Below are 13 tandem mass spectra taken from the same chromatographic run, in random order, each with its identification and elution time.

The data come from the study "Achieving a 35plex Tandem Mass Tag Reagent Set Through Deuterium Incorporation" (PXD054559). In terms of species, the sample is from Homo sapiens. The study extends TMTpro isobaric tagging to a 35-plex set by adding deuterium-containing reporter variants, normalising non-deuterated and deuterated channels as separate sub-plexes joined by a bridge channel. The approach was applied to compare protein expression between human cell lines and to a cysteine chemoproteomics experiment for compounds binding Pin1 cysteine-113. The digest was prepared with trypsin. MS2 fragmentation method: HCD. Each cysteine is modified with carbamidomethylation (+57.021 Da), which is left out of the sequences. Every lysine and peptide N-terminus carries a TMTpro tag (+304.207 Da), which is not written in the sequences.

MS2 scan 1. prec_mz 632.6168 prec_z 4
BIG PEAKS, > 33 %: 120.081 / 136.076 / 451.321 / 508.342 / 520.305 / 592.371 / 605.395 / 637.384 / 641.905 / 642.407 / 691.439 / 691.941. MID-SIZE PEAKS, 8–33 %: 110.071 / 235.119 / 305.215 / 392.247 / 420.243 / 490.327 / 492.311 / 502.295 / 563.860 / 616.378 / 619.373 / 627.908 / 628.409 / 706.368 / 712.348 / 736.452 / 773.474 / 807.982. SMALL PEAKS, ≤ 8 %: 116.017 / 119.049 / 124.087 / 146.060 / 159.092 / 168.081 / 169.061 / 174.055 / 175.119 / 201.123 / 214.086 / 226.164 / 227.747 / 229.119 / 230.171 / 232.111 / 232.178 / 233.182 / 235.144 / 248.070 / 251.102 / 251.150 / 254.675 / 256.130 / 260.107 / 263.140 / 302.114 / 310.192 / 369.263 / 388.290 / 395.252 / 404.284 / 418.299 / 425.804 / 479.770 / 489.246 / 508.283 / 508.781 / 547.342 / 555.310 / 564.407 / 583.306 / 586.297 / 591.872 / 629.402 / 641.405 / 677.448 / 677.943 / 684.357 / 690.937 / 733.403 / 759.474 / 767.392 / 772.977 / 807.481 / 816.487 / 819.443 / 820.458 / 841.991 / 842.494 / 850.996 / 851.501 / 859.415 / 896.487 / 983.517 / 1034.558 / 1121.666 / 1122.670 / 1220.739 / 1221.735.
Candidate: KIEFGVVYSCVEGK
P(correct): 99%
Fragment annotation:
- 120.081: Imm-F
- 136.076: Imm-Y
- 201.123: int VE-28
- 226.164: y1(2+)
- 229.119: int VE
- 232.111: int CV-28
- 235.144: int VY-28
- 248.070: int SC
- 251.102: int YS
- 254.675: y2(2+)
- 260.107: int CV
- 263.140: int VY
- 305.215: intact tag
- 310.192: y3-18(2+)
- 369.263: b1(2+)
- 425.804: b2(2+)
- 451.321: y1
- 490.327: b3(2+)
- 508.342: y2
- 563.860: b4(2+)
- 592.371: b5(2+)
- 619.373: y3-18
- 637.384: y3
- 641.905: b6(2+)
- 642.407: b6(2+) isotope
- 691.439: b7(2+)
- 691.941: b7(2+) isotope
- 736.452: y4
- 772.977: b8(2+)
- 807.481: b9-18(2+)
- 816.487: b9(2+)
- 896.487: y5
- 983.517: y6
Retention time: 69.2 min

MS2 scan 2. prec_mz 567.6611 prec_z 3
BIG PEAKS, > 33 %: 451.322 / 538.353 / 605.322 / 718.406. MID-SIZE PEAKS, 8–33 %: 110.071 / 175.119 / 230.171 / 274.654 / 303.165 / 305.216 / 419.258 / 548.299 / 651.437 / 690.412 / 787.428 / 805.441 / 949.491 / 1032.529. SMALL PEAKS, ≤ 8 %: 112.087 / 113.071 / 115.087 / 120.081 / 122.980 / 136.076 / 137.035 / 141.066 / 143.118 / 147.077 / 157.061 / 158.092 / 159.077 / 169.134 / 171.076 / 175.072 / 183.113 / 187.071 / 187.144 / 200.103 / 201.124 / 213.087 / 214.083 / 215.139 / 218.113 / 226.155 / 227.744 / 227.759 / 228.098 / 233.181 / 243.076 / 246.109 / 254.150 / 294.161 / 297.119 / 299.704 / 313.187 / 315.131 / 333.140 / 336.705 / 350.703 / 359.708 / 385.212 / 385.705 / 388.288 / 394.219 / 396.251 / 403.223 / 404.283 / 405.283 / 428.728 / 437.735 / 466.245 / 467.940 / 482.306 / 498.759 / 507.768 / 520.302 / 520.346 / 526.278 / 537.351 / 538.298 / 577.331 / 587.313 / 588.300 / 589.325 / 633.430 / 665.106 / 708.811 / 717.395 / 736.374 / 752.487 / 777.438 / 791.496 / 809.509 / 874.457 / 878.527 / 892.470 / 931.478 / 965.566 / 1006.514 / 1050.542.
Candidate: NEGLSSGTLSK
P(correct): 99%
Fragment annotation:
- 141.066: int GT-18
- 147.077: int SS-28
- 157.061: int SS-18
- 159.077: int GT
- 175.072: int SS
- 183.113: int LS-18
- 187.071: int EG
- 187.144: int TL-28
- 201.124: int LS
- 215.139: int TL
- 228.098: int SGT-18
- 246.109: int SGT
- 305.216: intact tag
- 333.140: int SSGT
- 396.251: y5-18(2+)
- 419.258: b1
- 451.322: y1
- 520.302: a2
- 520.346: y2-18
- 538.353: y2
- 548.299: b2
- 587.313: b3-18
- 588.300: b3-17
- 605.322: b3
- 633.430: y3-18
- 651.437: y3
- 690.412: a4
- 718.406: b4
- 752.487: y4
- 777.438: a5
- 787.428: b5-18
- 791.496: y5-18
- 805.441: b5
- 809.509: y5
- 874.457: b6-18
- 878.527: y6-18
- 892.470: b6
- 931.478: b7-18
- 949.491: b7
- 965.566: y7-18
- 1032.529: b8-18
- 1050.542: b8
Retention time: 29.8 min

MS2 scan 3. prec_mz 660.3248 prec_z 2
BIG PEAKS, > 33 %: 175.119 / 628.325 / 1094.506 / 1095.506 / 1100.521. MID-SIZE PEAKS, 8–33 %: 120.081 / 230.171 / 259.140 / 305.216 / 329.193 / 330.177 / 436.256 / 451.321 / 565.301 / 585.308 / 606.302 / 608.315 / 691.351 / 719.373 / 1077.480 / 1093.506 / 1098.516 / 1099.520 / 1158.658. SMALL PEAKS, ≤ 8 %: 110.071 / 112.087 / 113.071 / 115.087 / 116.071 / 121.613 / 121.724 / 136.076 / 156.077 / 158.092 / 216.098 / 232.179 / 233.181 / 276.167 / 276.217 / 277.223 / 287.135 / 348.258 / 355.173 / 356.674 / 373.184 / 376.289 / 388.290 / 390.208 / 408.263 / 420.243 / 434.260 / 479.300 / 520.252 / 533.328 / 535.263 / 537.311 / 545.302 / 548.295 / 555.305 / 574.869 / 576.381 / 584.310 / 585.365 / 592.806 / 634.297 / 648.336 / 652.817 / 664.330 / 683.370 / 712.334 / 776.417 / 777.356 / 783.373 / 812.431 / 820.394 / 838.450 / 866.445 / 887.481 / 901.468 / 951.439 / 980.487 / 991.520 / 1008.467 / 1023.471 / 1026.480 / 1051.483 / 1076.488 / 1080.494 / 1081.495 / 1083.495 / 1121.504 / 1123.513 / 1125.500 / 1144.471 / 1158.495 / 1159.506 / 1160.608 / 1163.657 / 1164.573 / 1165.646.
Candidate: MEM(+15.99)AFNTR
P(correct): 99%
Fragment annotation:
- 112.087: Imm-R-17
- 120.081: Imm-F
- 158.092: y1-17
- 175.119: y1
- 259.140: y2-17
- 276.167: y2
- 305.216: intact tag
- 373.184: y3-17
- 390.208: y3
- 408.263: a1
- 436.256: b1
- 520.252: y4-17
- 537.311: a2
- 565.301: b2
- 608.315: y5
- 628.325: parent-64(2+)
- 648.336: b3-64
- 691.351: y6-64
- 712.334: b3
- 719.373: b4-64
- 783.373: b4
- 820.394: y7-64
- 866.445: b5-64
- 980.487: b6-64
- 1026.480: b6-18
Retention time: 23.7 min

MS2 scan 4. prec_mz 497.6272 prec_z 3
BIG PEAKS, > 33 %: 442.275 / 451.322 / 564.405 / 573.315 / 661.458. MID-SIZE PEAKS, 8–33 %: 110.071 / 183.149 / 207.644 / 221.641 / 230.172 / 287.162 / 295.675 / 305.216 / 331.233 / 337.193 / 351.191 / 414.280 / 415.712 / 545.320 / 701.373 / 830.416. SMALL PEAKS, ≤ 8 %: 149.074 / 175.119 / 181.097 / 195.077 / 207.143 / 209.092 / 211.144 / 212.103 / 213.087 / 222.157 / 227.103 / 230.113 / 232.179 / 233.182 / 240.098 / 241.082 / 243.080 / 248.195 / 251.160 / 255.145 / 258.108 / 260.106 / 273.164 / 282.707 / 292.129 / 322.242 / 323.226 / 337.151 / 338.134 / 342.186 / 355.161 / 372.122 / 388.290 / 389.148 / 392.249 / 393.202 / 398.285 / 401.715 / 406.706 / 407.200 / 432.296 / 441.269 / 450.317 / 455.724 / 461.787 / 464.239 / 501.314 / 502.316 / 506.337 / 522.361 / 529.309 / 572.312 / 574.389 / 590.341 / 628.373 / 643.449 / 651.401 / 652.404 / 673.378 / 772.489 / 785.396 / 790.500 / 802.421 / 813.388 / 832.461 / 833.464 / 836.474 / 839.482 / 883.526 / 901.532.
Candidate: HMQEPLK
P(correct): 99%
Fragment annotation:
- 110.071: Imm-H
- 183.149: int PL-28
- 209.092: int EP-18
- 211.144: int PL
- 221.641: b1(2+)
- 227.103: int EP
- 230.113: int QE-28
- 240.098: int QE-18
- 258.108: int QE
- 260.106: int MQ
- 282.707: y2(2+)
- 287.162: b2(2+)
- 305.216: intact tag
- 331.233: y3(2+)
- 337.151: int QEP-18
- 342.186: b3-18(2+)
- 351.191: b3(2+)
- 355.161: int QEP
- 389.148: int MQE
- 406.706: b4-18(2+)
- 407.200: b4-17(2+)
- 414.280: a1
- 415.712: b4(2+)
- 442.275: b1
- 451.322: y1
- 455.724: b5-17(2+)
- 464.239: b5(2+)
- 545.320: a2
- 564.405: y2
- 573.315: b2
- 643.449: y3-18
- 661.458: y3
- 673.378: a3
- 701.373: b3
- 772.489: y4-18
- 790.500: y4
- 802.421: a4
- 813.388: b4-17
- 830.416: b4
- 901.532: y5-17
Retention time: 21.3 min

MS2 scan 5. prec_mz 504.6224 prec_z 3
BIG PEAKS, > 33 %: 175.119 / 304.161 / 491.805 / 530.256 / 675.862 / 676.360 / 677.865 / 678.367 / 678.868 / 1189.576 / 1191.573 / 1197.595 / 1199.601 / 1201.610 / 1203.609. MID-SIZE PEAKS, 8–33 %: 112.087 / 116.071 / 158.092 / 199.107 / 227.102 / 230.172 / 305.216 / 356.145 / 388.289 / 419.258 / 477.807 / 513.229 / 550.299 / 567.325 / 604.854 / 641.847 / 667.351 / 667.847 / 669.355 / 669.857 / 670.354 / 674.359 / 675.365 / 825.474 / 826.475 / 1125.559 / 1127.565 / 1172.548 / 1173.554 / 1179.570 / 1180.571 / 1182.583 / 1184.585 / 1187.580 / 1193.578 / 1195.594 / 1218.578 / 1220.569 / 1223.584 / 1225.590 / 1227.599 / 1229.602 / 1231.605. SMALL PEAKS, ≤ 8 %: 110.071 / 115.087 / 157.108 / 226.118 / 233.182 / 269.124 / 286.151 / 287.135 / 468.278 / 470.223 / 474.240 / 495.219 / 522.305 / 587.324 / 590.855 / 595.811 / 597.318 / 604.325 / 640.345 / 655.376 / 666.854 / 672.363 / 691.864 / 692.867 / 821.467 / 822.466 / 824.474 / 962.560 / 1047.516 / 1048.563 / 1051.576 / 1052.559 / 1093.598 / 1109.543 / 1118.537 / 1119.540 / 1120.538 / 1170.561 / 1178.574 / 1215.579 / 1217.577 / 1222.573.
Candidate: NMKPEER
P(correct): 98%
Fragment annotation:
- 112.087: Imm-R-17
- 157.108: y1-18
- 158.092: y1-17
- 175.119: y1
- 286.151: y2-18
- 287.135: y2-17
- 304.161: y2
- 305.216: intact tag
- 356.145: int PEE
- 419.258: b1
- 491.805: b3(2+)
- 513.229: y4-17
- 522.305: a2
- 530.256: y4
- 550.299: b2
- 604.854: b5(2+)
- 962.560: y5
- 1093.598: y6
Retention time: 14.0 min

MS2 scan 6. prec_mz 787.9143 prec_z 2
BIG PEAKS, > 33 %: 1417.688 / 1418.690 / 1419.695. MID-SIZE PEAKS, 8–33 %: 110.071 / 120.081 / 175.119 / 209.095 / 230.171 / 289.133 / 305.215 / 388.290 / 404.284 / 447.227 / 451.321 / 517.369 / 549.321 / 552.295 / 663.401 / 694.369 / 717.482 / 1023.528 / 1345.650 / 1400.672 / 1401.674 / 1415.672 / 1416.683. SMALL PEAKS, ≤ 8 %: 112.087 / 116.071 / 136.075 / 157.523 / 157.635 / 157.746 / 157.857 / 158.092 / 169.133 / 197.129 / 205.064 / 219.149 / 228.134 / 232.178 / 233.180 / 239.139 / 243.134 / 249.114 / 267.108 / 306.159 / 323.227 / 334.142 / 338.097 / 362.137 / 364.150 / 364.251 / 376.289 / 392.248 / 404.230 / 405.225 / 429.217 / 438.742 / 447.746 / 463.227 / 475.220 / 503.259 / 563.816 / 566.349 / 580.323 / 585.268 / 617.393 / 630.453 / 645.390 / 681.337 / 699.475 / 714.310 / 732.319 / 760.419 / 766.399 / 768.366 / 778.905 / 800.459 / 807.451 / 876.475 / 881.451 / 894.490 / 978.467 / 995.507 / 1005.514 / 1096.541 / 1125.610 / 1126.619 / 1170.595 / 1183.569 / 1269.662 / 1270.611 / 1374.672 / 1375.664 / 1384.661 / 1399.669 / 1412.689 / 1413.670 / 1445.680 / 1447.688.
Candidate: SSTNLSEFVMR
P(correct): 99%
Fragment annotation:
- 112.087: Imm-R-17
- 120.081: Imm-F
- 158.092: y1-17
- 175.119: y1
- 289.133: y2-17
- 305.215: intact tag
- 306.159: y2
- 364.150: int SEF
- 364.251: a1
- 392.248: b1
- 405.225: y3
- 552.295: y4
- 580.323: b3
- 681.337: y5
- 694.369: b4
- 768.366: y6
- 778.905: parent-18(2+)
- 807.451: b5
- 876.475: b6-18
- 881.451: y7
- 894.490: b6
- 978.467: y8-17
- 995.507: y8
- 1005.514: b7-18
- 1023.528: b7
- 1096.541: y9
- 1170.595: b8
- 1183.569: y10
- 1269.662: b9
Retention time: 52.5 min

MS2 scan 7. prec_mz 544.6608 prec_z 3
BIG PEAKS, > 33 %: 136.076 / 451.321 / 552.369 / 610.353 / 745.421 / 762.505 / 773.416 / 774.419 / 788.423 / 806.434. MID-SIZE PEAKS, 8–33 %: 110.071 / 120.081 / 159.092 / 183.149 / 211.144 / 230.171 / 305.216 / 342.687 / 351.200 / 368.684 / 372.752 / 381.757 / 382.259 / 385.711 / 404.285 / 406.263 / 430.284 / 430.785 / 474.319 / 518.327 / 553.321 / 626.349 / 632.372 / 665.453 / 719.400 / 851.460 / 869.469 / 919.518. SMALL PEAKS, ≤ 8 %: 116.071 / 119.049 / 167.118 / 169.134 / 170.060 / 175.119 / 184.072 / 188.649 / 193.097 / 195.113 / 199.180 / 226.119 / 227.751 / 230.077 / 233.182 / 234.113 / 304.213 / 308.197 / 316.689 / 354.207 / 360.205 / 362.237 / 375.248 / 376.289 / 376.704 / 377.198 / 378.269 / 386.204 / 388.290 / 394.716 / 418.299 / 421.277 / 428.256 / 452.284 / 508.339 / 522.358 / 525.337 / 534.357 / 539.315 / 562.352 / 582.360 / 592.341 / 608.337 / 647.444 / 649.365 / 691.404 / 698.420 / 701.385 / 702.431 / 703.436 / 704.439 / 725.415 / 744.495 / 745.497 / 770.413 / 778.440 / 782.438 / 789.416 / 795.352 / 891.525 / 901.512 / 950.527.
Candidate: TFGYPPLTK
P(correct): 99%
Fragment annotation:
- 120.081: Imm-F
- 136.076: Imm-Y
- 167.118: int PP-28
- 183.149: int PL-28
- 195.113: int PP
- 211.144: int PL
- 305.216: intact tag
- 308.197: int PPL
- 372.752: y4-18(2+)
- 378.269: a1
- 381.757: y4(2+)
- 406.263: b1
- 421.277: y5-18(2+)
- 430.284: y5(2+)
- 430.785: y5(2+) isotope
- 451.321: y1
- 525.337: a2
- 534.357: y2-18
- 552.369: y2
- 582.360: a3
- 592.341: b3-18
- 610.353: b3
- 647.444: y3-18
- 665.453: y3
- 744.495: y4-18
- 745.421: a4
- 762.505: y4
- 773.416: b4
Retention time: 59.7 min

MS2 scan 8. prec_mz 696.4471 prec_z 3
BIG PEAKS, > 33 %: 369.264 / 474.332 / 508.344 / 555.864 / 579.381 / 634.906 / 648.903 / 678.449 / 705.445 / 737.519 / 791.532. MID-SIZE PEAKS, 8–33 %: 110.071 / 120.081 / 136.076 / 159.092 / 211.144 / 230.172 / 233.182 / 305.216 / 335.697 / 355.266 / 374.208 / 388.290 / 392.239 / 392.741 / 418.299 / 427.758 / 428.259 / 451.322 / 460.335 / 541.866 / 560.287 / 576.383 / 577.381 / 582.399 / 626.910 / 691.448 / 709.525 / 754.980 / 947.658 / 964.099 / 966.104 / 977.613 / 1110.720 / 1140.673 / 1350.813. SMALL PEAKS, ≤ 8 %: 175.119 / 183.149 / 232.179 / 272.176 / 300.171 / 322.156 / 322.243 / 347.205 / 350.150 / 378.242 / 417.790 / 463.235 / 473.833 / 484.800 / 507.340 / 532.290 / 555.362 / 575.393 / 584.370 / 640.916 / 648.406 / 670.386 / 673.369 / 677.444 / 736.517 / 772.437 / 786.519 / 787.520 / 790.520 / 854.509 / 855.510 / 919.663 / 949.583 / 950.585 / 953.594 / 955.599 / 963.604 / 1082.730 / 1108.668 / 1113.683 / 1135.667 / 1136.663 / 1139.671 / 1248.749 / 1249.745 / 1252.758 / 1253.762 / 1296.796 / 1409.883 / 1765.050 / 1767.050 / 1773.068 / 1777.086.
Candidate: KPIYWIVAGK
P(correct): 99%
Fragment annotation:
- 136.076: Imm-Y
- 159.092: Imm-W
- 183.149: int PI-28
- 211.144: int PI
- 272.176: int WI-28
- 300.171: int WI
- 305.216: intact tag
- 322.156: int YW-28
- 350.150: int YW
- 369.264: b1(2+)
- 374.208: int PIY
- 417.790: b2(2+)
- 451.322: y1
- 463.235: int IYW
- 474.332: b3(2+)
- 508.344: y2
- 555.864: b4(2+)
- 560.287: int PIYW
- 579.381: y3
- 648.903: b5(2+)
- 673.369: int PIYWI
- 678.449: y4
- 705.445: b6(2+)
- 709.525: a1
- 737.519: b1
- 754.980: b7(2+)
- 772.437: int PIYWIV
- 791.532: y5
- 919.663: a3
- 947.658: b3
- 977.613: y6
- 1082.730: a4
- 1110.720: b4
- 1140.673: y7
- 1253.762: y8
- 1296.796: b5
- 1350.813: y9
- 1409.883: b6
Retention time: 76.6 min

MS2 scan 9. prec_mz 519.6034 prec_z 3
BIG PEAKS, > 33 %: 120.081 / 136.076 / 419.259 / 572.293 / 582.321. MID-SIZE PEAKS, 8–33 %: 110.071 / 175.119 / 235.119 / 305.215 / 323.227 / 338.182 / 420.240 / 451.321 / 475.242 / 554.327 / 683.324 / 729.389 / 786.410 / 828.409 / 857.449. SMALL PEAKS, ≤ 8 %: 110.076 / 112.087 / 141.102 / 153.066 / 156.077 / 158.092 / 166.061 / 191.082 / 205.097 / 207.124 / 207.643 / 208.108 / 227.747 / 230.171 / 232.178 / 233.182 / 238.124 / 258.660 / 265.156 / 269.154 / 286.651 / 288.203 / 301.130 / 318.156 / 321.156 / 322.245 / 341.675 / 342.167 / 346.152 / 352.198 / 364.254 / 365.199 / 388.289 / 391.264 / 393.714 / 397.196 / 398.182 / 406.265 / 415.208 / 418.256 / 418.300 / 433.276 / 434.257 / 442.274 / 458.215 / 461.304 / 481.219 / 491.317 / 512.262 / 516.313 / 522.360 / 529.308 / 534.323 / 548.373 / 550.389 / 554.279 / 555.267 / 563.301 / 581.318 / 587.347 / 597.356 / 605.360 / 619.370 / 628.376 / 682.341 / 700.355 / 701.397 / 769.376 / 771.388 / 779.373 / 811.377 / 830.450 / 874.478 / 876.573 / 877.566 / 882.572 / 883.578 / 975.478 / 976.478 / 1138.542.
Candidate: NYFGAQPHYR
P(correct): 99%
Fragment annotation:
- 110.071: Imm-H
- 112.087: Imm-R-17
- 120.081: Imm-F
- 136.076: Imm-Y
- 158.092: y1-17
- 175.119: y1
- 205.097: int FG
- 207.124: int PH-28
- 235.119: int PH
- 238.124: y3(2+)
- 286.651: y4(2+)
- 301.130: int HY
- 305.215: intact tag
- 321.156: y2-17
- 338.182: y2
- 342.167: y5-17(2+)
- 391.264: a1
- 398.182: int PHY
- 419.259: b1
- 458.215: y3-17
- 475.242: y3
- 554.327: a2
- 555.267: y4-17
- 572.293: y4
- 582.321: b2
- 683.324: y5-17
- 700.355: y5
- 701.397: a3
- 729.389: b3
- 769.376: b4-17
- 771.388: y6
- 786.410: b4
- 811.377: y7-17
- 828.409: y7
- 857.449: b5
- 975.478: y8
- 976.478: y8 isotope
- 1138.542: y9
Retention time: 21.4 min

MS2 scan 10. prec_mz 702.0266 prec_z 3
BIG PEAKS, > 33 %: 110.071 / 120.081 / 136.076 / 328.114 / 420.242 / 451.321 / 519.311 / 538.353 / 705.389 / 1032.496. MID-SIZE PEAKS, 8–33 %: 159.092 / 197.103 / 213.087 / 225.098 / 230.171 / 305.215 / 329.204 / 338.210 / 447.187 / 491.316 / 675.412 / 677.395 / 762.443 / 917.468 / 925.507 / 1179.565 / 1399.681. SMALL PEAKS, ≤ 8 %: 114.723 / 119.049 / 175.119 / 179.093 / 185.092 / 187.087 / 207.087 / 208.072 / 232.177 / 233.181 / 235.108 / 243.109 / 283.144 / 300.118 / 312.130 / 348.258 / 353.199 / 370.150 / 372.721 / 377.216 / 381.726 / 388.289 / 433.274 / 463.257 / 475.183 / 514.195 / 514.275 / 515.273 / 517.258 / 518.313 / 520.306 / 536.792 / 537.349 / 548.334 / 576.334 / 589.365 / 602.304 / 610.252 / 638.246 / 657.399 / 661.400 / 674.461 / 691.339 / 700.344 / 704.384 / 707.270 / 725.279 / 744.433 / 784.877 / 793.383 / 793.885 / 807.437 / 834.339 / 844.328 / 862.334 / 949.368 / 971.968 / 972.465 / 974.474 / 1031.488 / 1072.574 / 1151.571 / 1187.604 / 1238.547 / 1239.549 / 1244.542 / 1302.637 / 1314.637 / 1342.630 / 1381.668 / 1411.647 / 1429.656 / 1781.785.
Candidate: DVWPDDFYSHSK
P(correct): 99%
Fragment annotation:
- 110.071: Imm-H
- 120.081: Imm-F
- 136.076: Imm-Y
- 159.092: Imm-W
- 185.092: int PD-28
- 197.103: int SH-28
- 207.087: int SH-18
- 213.087: int PD
- 225.098: int SH
- 305.215: intact tag
- 312.130: int SHS
- 328.114: int PDD
- 329.204: y3-18(2+)
- 338.210: y3(2+)
- 372.721: y4-18(2+)
- 381.726: y4(2+)
- 420.242: b1
- 451.321: y1
- 463.257: y5(2+)
- 475.183: int PDDF
- 491.316: a2
- 514.195: int WPDD
- 519.311: b2
- 536.792: y6(2+)
- 538.353: y2
- 638.246: int PDDFY
- 657.399: y3-18
- 675.412: y3
- 677.395: a3
- 691.339: y9-18(2+)
- 700.344: y9(2+)
- 705.389: b3
- 725.279: int PDDFYS
- 744.433: y4-18
- 762.443: y4
- 784.877: y10-17(2+)
- 793.383: y10(2+)
- 793.885: y10(2+) isotope
- 917.468: b5
- 925.507: y5
- 1032.496: b6
- 1072.574: y6
- 1151.571: a7
- 1179.565: b7
- 1187.604: y7
- 1302.637: y8
- 1314.637: a8
- 1342.630: b8
- 1381.668: y9-18
- 1399.681: y9
- 1411.647: b9-18
- 1429.656: b9
Retention time: 56.4 min

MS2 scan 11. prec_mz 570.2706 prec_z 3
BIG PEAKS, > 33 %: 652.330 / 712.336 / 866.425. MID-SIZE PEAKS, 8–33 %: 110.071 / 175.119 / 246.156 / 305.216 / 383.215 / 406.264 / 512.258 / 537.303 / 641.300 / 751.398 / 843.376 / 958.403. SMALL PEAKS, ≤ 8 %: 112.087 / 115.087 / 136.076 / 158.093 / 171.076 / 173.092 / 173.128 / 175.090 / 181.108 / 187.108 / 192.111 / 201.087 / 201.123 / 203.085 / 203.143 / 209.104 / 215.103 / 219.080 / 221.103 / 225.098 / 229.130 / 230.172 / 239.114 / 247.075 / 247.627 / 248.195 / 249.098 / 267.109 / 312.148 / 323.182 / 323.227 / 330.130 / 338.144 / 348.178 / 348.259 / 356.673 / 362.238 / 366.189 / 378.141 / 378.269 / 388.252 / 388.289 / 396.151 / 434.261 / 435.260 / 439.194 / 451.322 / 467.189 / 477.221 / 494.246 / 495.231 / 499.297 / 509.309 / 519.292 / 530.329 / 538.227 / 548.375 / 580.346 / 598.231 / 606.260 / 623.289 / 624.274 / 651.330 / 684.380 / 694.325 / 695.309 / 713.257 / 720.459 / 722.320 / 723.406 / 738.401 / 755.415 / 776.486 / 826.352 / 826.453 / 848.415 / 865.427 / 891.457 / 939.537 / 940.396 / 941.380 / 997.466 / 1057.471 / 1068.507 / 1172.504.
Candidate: TMDVDMAEEHAR
P(correct): 99%
Fragment annotation:
- 110.071: Imm-H
- 112.087: Imm-R-17
- 158.093: y1-17
- 173.092: int AE-28
- 175.090: int MA-28
- 175.119: y1
- 181.108: int HA-28
- 187.108: int DV-28
- 192.111: y3(2+)
- 201.087: int AE
- 203.085: int MA
- 209.104: int HA
- 215.103: int DV
- 219.080: int MD-28
- 229.130: y2-17
- 239.114: int EH-28
- 246.156: y2
- 247.075: int MD
- 247.627: y4-18(2+)
- 249.098: int EH-18
- 267.109: int EH
- 305.216: intact tag
- 312.148: y5-18(2+)
- 330.130: int DVD
- 338.144: int EHA
- 356.673: y6(2+)
- 366.189: y3-17
- 378.141: int EEH-18
- 378.269: a1
- 383.215: y3
- 396.151: int EEH
- 406.264: b1
- 467.189: int AEEH
- 494.246: y4-18
- 495.231: y4-17
- 509.309: a2
- 512.258: y4
- 519.292: b2-18
- 537.303: b2
- 623.289: y5-18
- 624.274: y5-17
- 641.300: y5
- 652.330: b3
- 694.325: y6-18
- 695.309: y6-17
- 712.336: y6
- 723.406: a4
- 751.398: b4
- 826.352: y7-17
- 843.376: y7
- 848.415: b5-18
- 866.425: b5
- 940.396: y8-18
- 941.380: y8-17
- 958.403: y8
- 997.466: b6
- 1057.471: y9
- 1068.507: b7
- 1172.504: y10
Retention time: 22.3 min

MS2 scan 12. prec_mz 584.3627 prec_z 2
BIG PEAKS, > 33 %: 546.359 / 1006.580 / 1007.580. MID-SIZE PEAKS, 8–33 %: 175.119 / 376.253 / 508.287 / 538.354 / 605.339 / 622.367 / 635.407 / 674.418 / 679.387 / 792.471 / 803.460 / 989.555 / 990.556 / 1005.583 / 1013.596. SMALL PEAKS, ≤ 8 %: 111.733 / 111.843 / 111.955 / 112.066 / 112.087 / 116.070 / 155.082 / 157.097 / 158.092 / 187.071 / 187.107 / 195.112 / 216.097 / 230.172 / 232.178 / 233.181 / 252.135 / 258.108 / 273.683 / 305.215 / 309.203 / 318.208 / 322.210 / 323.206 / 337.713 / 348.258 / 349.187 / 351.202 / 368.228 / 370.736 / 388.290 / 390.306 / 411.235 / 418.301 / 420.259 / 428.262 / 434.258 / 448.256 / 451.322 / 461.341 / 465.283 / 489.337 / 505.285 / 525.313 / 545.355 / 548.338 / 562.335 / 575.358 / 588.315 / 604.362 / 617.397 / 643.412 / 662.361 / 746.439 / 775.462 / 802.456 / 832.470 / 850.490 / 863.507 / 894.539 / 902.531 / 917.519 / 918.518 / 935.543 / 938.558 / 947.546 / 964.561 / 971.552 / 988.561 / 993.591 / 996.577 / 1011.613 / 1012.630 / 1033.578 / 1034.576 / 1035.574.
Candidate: ALGPPPGVR
P(correct): 99%
Fragment annotation:
- 112.087: Imm-R-17
- 158.092: y1-17
- 175.119: y1
- 252.135: int GPP
- 305.215: intact tag
- 348.258: a1
- 349.187: int GPPP
- 351.202: int PPGV
- 376.253: b1
- 411.235: y4-17
- 428.262: y4
- 448.256: int PPPGV
- 461.341: a2
- 489.337: b2
- 508.287: y5-17
- 525.313: y5
- 546.359: b3
- 575.358: parent-18(2+)
- 605.339: y6-17
- 622.367: y6
- 643.412: b4
- 662.361: y7-17
- 679.387: y7
- 792.471: y8
- 894.539: b7
- 993.591: b8
Retention time: 27.0 min

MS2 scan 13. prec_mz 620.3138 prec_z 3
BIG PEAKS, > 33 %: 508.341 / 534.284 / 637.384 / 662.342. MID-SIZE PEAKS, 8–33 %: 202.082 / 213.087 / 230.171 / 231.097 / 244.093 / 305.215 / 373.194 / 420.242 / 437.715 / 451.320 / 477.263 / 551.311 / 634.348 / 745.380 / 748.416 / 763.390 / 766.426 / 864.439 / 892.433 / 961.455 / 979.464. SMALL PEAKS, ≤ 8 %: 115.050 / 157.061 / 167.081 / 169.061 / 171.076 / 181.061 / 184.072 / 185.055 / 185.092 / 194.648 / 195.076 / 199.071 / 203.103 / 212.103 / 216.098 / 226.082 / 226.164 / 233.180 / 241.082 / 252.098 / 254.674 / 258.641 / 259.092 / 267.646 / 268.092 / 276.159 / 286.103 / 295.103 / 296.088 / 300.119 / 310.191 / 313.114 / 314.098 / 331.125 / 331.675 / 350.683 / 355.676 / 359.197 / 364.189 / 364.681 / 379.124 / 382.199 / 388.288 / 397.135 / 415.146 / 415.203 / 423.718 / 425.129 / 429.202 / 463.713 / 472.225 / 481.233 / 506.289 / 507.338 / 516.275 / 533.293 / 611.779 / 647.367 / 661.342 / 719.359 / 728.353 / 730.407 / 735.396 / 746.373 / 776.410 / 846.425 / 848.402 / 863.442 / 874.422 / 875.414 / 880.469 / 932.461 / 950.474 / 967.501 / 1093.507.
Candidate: DGGQTESNEEGK
P(correct): 99%
Fragment annotation:
- 115.050: int GG
- 184.072: int SN-18
- 202.082: int SN
- 203.103: int TE-28
- 213.087: int TE-18
- 216.098: int NE-28
- 226.082: int NE-18
- 226.164: y1(2+)
- 231.097: int TE
- 241.082: int EE-18
- 244.093: int NE
- 254.674: y2(2+)
- 259.092: int EE
- 305.215: intact tag
- 310.191: y3-18(2+)
- 313.114: int ESN-18
- 331.125: int ESN
- 420.242: b1
- 451.320: y1
- 477.263: b2
- 506.289: a3
- 508.341: y2
- 516.275: b3-18
- 534.284: b3
- 634.348: a4
- 637.384: y3
- 662.342: b4
- 735.396: a5
- 745.380: b5-18
- 748.416: y4-18
- 763.390: b5
- 766.426: y4
- 863.442: y5-17
- 864.439: a6
- 874.422: b6-18
- 875.414: b6-17
- 880.469: y5
- 892.433: b6
- 950.474: y6-17
- 961.455: b7-18
- 967.501: y6
- 979.464: b7
- 1093.507: b8
Retention time: 10.9 min